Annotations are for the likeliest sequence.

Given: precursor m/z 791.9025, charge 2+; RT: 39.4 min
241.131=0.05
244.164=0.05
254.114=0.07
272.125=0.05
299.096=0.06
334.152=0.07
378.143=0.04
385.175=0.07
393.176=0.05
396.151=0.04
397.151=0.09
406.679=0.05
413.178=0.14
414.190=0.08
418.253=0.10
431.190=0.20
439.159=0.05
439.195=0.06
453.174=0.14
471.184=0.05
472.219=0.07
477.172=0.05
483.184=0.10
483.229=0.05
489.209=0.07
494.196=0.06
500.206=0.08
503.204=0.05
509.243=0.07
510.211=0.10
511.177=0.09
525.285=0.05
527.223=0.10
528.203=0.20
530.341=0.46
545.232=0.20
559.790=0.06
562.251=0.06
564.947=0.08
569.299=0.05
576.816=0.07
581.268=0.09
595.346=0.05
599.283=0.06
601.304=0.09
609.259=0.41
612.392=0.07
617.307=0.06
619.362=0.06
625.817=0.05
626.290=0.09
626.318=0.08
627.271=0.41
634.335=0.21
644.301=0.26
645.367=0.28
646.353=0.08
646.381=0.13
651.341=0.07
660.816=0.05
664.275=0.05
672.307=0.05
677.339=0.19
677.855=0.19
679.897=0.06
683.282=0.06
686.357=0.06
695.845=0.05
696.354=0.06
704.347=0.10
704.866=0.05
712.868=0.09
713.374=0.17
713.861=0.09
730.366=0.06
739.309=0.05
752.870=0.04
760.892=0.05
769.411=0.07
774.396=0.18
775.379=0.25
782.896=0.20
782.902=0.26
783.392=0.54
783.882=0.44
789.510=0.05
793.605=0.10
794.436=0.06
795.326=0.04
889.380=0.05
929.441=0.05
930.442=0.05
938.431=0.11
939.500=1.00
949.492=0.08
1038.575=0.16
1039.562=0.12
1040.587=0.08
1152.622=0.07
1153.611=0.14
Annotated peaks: 530.341 = y4; 645.367 = y5; 939.500 = y7; 1038.575 = y8; 1152.622 = y9; 576.816 = y9++; 712.868 = y12++; 431.190 = b5; 545.232 = b6; 644.301 = b7; 938.431 = b9; 704.347 = y12-NH3++; 413.178 = b5-H2O; 527.223 = b6-H2O; 528.203 = b6-NH3; 626.290 = b7-H2O; 627.271 = b7-NH3; 695.845 = b13-H2O++; 782.896 = parent-H2O++; 783.392 = parent-NH3++; 509.243 = internal VFFD
Top hit: GTASNNVFFDINKR, 0.99
PTMs: none; Error: +0.3 ppm; Explained intensity: 41%; Backbone bonds with an ion: 6 of 13

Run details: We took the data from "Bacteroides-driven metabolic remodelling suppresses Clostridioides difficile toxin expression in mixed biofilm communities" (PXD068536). Organism of origin: Phocaeicola dorei CL02T00C15. Experimental condition: strain: CL02T00C15; medium: SAB+ broth. Proteolytic enzyme: trypsin. Spectra were acquired on timsTOF Pro.